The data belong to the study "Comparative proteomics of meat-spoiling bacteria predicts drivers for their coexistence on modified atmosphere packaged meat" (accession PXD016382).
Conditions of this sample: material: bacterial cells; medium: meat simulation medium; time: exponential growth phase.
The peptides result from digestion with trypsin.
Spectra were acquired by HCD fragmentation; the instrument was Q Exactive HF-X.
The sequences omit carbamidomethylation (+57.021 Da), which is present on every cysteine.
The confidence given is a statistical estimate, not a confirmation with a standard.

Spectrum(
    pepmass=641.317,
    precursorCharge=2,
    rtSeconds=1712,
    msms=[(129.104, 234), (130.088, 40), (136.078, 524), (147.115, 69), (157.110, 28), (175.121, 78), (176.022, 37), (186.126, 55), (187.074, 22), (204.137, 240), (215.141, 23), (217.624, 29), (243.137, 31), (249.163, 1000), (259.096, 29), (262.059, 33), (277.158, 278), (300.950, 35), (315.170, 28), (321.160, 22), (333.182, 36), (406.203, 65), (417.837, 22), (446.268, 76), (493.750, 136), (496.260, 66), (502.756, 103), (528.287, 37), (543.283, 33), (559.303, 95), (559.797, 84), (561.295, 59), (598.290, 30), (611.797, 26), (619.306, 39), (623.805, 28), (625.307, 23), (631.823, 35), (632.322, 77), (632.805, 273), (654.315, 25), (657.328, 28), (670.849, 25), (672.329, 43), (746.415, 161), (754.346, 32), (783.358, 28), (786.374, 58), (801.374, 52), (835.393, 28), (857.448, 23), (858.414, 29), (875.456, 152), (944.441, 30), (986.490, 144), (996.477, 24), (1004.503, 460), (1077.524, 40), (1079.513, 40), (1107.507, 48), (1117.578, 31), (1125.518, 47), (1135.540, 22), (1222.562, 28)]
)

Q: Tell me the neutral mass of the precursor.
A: Applying (m/z − 1.00728) × 2 yields 1280.619 Da.

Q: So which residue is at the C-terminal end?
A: That is arginine (R).

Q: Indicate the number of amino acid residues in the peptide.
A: The peptide has 10 residues.

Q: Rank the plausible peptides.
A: RELEEETGYR (prob. 99%)

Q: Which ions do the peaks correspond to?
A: y1 at 175.121; y4 at 496.260; y5 at 625.307; y6 at 754.346; y8 at 996.477; y9 at 1125.518; b4 at 528.287; b5 at 657.328; b6 at 786.374; b8 at 944.441; b9 at 1107.507; y1-H2O at 157.110; y2-NH3 at 321.160; a9 at 1079.513; precursor-NH3²⁺ at 632.805; immonium Y at 136.078

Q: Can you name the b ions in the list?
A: b4, b5, b6, b8 and b9.

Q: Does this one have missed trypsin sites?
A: 1 (after R1).